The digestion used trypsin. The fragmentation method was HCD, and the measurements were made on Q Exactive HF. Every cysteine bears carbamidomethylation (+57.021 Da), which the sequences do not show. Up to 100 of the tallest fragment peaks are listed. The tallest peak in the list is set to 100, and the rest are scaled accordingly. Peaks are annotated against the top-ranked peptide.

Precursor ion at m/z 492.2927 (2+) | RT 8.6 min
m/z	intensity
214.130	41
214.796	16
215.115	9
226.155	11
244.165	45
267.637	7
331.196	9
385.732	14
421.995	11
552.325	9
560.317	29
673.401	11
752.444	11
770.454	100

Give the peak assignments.
560.317 = y5 | 673.401 = y6 | 770.454 = y7 | 385.732 = y7 2+ | 214.130 = b2 | 552.325 = b6 | 752.444 = b7 | 215.115 = y2-NH3

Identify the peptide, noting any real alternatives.
GRPIAGK[+72.0211]GR - 0.90

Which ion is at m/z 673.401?
The peak at m/z 673.401 is assigned to y6, which represents the last 6 residues (IAGKGR), charge 1+.

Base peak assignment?
The signal at m/z 770.454 corresponds to y7, namely the last 7 residues (PIAGKGR), charge 1+.